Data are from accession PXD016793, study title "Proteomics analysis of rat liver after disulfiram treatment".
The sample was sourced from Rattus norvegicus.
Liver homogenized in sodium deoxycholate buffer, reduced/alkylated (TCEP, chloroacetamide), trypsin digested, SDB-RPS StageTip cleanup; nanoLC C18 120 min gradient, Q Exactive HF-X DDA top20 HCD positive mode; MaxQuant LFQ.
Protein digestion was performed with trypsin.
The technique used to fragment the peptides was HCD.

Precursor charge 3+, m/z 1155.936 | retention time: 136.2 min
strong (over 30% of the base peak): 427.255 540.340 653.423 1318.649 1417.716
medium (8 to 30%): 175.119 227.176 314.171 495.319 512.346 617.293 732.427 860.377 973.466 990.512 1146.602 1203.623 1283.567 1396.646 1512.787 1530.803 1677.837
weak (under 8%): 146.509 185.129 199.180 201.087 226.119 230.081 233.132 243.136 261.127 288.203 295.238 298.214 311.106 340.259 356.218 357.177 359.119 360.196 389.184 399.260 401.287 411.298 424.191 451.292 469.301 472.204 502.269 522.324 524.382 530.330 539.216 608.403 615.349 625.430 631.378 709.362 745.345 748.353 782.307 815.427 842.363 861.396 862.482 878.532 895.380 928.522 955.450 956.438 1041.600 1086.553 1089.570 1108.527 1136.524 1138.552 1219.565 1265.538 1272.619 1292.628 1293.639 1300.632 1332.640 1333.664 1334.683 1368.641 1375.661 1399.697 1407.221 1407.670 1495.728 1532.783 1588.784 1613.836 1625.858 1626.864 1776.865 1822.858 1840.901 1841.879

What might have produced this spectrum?
ILAELLPQYLDQDLYM[+15.9949]IVN[+0.9840]GGVEETTELLR
ID confidence: probable, 90%

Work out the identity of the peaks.
175.119 = y1, 185.129 = internal-LA, 199.180 = a2, 201.087 = internal-AE, 226.119 = internal-PQ, 227.176 = b2, 233.132 = internal-M[+15.9949]I-CO, 243.136 = internal-EL, 261.127 = internal-M[+15.9949]I, 288.203 = y2, 298.214 = b3, 311.106 = internal-YM[+15.9949], 314.171 = internal-LAE, 356.218 = internal-ELL, 357.177 = internal-LDQ, 359.119 = internal-DQD, 360.196 = internal-M[+15.9949]IV, 389.184 = internal-PQY, 399.260 = a4, 401.287 = y3, 424.191 = internal-LYM[+15.9949], 427.255 = b4, 472.204 = internal-LDQD, 502.269 = internal-LPQY, 512.346 = a5, 522.324 = b5-H2O, 530.330 = y4, 539.216 = internal-DLYM[+15.9949], 540.340 = b5, 617.293 = internal-PQYLD, 625.430 = a6, 631.378 = y5, 653.423 = b6, 709.362 = y13++, 732.427 = y6, 878.532 = b8, 990.512 = y8, 1041.600 = b9, 1089.570 = y9, 1146.602 = y10, 1203.623 = y11, 1300.632 = y12-H2O, 1318.649 = y12, 1399.697 = y13-H2O, 1417.716 = y13, 1512.787 = b13, 1530.803 = y14, 1613.836 = y15-CH4SO, 1677.837 = y15, 1840.901 = y16

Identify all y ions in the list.
y1, y2, y3, y4, y5, y6, y8, y9, y10, y11, y12, y13, y14, y15 and y16.